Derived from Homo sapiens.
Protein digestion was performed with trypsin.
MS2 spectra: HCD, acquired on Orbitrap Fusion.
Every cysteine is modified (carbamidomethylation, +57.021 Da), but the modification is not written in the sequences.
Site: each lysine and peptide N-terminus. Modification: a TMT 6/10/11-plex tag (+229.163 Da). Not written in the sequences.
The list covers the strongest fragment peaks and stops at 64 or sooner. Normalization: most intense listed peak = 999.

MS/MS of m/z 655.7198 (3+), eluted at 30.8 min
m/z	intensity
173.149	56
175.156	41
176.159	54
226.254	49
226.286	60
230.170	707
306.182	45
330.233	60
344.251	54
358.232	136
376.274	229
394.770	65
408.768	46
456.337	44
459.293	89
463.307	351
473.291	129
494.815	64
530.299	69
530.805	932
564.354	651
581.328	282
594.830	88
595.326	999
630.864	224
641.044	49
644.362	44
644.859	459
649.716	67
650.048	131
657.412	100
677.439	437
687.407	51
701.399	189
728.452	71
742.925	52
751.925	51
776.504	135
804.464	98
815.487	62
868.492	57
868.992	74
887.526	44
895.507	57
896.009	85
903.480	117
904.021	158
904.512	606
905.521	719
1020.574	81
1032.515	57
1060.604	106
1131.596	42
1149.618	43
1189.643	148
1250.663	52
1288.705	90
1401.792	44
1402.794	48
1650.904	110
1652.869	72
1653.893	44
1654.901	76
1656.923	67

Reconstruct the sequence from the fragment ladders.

Precursor record: m/z 655.7198 | charge 3+ | neutral mass 1964.138 Da.

Start at 19.018 (water plus a proton) and follow the y series from the C-terminus:
y1 376.274: +357.256 = K(+229.16)
y2 463.307: +87.033 = S
y3 564.354: +101.047 = T
y4 677.439: +113.085 = L/I
y5 776.504: +99.065 = V
y7 1020.574: +244.070 = tentatively D + E, or M(+15.99) + P, order unknown
y8 1149.618: +129.044 = E
y9 1250.663: +101.045 = T
Final y -> MH+: 714.48 = tentatively K(+229.16) + Q, after taking off the terminal +229.16, order unknown

The b series goes from the N-terminus, and its starting value is a proton (1.007):
b1 358.232: +357.225 = Q with the terminal +229.16
b 1060.604: +702.372 = a gap of unknown composition
b 1189.643: +129.039 = E
b 1288.705: +99.062 = V
b 1401.792: +113.087 = L/I
Final b -> MH+ less water: 545.34 = a gap of unknown composition

Joining the ladders at b 358.232 and y 1250.663: 357.26 = K(+229.16)
Joining the ladders at b 1060.604 and y 1020.574: 115.03 = D

It matches QKTEDEVLTSK, which is 1964.140 Da by calculation. The ladders do not distinguish L from I.

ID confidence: 99%
Fragment ions: 595.326 [b6(2+)] | 530.805 [b5(2+)] | 230.170 [tag ion] | 564.354 [y3] | 644.859 [b7(2+)] | 677.439 [y4] | 463.307 [y2] | 376.274 [y1] | 701.399 [b8(2+)] | 1189.643 [b6] | 358.232 [b1] | 776.504 [y5] | 650.048 [precursor-17(3+)] | 473.291 [b4(2+)] | 1060.604 [b5] | 804.464 [y10(2+)] | 1288.705 [b7] | 1020.574 [y7] | 649.716 [precursor-18(3+)] | 330.233 [a1] | 742.925 [b9-18(2+)] | 1250.663 [y9] | 751.925 [b9(2+)] | 1402.794 [b8 13C] | 408.768 [b3(2+)] | 1401.792 [b8] | 1149.618 [y8] | 1131.596 [y8-18]